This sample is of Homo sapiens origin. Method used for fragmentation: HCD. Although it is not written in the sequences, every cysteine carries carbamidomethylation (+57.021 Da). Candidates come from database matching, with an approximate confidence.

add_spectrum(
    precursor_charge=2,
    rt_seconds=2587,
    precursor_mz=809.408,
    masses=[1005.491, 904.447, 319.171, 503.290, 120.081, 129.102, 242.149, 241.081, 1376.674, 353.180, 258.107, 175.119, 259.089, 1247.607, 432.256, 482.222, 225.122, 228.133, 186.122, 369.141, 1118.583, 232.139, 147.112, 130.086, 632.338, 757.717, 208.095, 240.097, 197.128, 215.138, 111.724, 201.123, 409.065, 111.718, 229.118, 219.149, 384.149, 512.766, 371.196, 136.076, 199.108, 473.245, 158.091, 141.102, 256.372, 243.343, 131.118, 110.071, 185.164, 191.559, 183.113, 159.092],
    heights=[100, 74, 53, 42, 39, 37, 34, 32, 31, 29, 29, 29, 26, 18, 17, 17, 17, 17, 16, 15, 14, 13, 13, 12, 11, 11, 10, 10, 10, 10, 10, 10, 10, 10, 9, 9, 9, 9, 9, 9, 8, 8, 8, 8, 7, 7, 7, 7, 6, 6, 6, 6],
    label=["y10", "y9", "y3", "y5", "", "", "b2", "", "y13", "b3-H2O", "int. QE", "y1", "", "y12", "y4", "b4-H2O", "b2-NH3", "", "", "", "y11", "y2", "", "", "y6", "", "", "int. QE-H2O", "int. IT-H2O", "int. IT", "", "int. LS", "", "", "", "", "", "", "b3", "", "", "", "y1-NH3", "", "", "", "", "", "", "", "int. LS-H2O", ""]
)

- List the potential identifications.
  IQEEITGNTEALSGR (0.99)

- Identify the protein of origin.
  Alpha-parvin (PARVA, Q9NVD7), residues 230 to 244.

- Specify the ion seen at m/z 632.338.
  m/z 632.338 is y6: the last 6 residues (EALSGR), charge 1+.

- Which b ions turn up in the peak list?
  b2 and b3.